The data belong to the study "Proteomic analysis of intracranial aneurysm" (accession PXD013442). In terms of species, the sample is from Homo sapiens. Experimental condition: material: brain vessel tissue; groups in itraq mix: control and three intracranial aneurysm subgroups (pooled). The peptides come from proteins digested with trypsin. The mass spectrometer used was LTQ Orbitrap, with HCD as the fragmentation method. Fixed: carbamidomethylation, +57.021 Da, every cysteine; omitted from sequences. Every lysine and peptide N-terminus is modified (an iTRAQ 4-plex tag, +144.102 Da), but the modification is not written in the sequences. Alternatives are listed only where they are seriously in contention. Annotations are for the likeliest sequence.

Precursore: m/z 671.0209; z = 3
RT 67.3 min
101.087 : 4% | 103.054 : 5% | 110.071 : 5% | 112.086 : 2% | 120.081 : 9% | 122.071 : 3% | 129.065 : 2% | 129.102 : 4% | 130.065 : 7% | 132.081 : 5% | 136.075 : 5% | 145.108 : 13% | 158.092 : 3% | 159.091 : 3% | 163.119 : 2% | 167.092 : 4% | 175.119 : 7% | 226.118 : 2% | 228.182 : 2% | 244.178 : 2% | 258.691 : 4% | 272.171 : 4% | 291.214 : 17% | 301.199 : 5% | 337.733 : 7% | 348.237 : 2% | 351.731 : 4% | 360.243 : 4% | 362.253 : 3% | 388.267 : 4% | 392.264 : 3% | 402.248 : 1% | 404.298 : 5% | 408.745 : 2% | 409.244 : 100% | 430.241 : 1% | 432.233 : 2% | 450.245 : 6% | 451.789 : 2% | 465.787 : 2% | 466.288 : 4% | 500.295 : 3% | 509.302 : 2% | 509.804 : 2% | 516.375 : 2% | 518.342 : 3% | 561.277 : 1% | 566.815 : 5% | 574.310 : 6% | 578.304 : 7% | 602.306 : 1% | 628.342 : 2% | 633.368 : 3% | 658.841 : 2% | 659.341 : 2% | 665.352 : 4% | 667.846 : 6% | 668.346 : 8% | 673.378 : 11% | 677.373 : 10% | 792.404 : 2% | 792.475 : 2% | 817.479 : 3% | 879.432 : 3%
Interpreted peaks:
ion	m/z
imm. R-NH3	112.086
imm. F	120.081
whole tag	145.108
y1-NH3+	158.092
imm. W	159.091
y1+	175.119
b1+	244.178
b2++	258.691
b3++	351.731
b4++	409.244
y3-H2O+	432.233
y3+	450.245
b5++	465.787
b6-H2O++	500.295
b6++	509.302
b6++ M+1	509.804
b2+	516.375
y4-NH3+	561.277
b7++	566.815
internal KWD	574.310
y4+	578.304
b9-H2O++	658.841
b9-H2O++ M+1	659.341
b9++	667.846
b9++ M+1	668.346
y5+	677.373
y6+	792.404
b4+	817.479
y7+	879.432
First choice: VKWDISDSDVQQFR
Assignment confidence: very strong, 99%
Modifications: only the fixed ones; Mass error: -0.3 ppm; Bonds covered: 12 of 13; Observed mass: 2010.041 Da